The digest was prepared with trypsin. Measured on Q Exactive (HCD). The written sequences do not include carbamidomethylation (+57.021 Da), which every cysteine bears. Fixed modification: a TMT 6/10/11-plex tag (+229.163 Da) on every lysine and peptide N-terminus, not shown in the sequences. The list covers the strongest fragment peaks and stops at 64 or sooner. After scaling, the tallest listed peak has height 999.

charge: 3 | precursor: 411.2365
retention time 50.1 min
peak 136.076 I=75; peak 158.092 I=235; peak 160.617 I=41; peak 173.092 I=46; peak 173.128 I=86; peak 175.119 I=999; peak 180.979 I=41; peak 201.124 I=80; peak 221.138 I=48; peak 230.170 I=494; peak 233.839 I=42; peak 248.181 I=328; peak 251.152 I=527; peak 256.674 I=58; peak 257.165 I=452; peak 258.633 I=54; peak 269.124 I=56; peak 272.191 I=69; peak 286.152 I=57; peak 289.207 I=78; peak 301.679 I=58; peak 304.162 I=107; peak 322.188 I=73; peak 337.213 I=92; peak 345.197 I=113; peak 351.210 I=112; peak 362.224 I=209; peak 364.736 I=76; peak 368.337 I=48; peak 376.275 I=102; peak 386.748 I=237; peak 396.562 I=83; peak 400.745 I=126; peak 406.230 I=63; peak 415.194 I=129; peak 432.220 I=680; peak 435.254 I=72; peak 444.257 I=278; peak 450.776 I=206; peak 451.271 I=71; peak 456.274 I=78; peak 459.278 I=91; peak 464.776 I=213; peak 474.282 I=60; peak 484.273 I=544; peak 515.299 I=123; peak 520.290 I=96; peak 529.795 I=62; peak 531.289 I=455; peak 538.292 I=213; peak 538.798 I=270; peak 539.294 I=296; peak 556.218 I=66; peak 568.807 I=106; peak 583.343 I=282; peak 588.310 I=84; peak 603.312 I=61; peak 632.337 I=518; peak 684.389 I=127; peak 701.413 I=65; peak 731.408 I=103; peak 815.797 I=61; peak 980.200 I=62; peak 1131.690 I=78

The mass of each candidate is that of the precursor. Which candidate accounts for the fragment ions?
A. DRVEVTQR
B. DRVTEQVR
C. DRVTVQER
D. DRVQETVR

Best fit: C

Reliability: 99%
Fragment assignments:
- y1, 175.119
- y2, 304.162
- y3, 432.220
- y4, 531.289
- y5, 632.337
- y6, 731.408
- y7^2, 444.257
- b1, 345.197
- b2^2, 251.152
- b4, 701.413
- b4^2, 351.210
- b5^2, 400.745
- b6^2, 464.776
- y1-NH3, 158.092
- y2-H2O, 286.152
- y3-NH3, 415.194
- y7-H2O^2, 435.254
- b2-NH3, 484.273
- b3-NH3, 583.343
- b4-NH3, 684.389
- b7-H2O^2, 520.290
- int. VT-CO, 173.128
- int. VT, 201.124
- whole tag, 230.170